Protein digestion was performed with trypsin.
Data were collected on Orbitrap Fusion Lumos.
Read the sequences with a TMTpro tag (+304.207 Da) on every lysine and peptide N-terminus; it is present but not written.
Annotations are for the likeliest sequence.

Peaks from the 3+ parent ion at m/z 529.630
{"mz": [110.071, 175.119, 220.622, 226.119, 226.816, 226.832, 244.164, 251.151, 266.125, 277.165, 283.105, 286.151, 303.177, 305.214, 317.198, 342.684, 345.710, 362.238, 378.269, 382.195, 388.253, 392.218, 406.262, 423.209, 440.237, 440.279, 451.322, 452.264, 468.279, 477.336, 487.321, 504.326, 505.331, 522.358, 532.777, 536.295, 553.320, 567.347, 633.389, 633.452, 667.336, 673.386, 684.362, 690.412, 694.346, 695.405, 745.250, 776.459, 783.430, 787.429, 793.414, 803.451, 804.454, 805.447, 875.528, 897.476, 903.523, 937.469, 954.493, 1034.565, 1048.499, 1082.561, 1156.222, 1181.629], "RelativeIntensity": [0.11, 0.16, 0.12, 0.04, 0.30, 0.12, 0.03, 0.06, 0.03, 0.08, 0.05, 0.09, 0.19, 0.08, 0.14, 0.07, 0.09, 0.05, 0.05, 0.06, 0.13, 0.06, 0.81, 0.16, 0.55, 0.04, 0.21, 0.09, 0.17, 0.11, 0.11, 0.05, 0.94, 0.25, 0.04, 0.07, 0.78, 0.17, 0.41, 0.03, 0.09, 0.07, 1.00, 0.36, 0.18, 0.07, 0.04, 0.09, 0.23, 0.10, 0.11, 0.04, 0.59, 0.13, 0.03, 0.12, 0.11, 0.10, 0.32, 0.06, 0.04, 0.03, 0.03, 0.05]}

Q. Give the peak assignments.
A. 175.119 (y1 +R); 303.177 (y2 +Q); 440.237 (y3 +H); 220.622 (y3 2+); 553.320 (y4 +L); 277.165 (y4 2+); 684.362 (y5 +M); 342.684 (y5 2+); 783.430 (y6 +V); 392.218 (y6 2+); 897.476 (y7 +N); 954.493 (y8 +G); 1082.561 (y9 +Q); 1181.629 (y10 +V); 406.262 (b1 +T); 505.331 (b2 +V); 633.389 (b3 +Q); 690.412 (b4 +G); 804.454 (b5 +N); 903.523 (b6 +V); 1034.565 (b7 +M); 286.151 (y2-NH3); 423.209 (y3-NH3); 536.295 (y4-NH3); 667.336 (y5-NH3); 937.469 (y8-NH3); 487.321 (b2-H2O); 673.386 (b4-NH3); 787.429 (b5-NH3); 378.269 (a1); 477.336 (a2); 776.459 (a5); 875.528 (a6); 251.151 (int. LH); 266.125 (int. HQ); 110.071 (H immonium); 305.214 (whole tag)

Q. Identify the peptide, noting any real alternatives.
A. TVQGNVMLHQR, almost certain

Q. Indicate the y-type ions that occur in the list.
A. y1, y2, y3, y4, y5, y6, y7, y8, y9 and y10.

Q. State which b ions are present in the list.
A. b1, b2, b3, b4, b5, b6 and b7.

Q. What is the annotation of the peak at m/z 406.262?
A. Ion b1 is the peak at m/z 406.262: the first residue (T), charge 1+.

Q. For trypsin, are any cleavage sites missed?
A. No missed cleavages.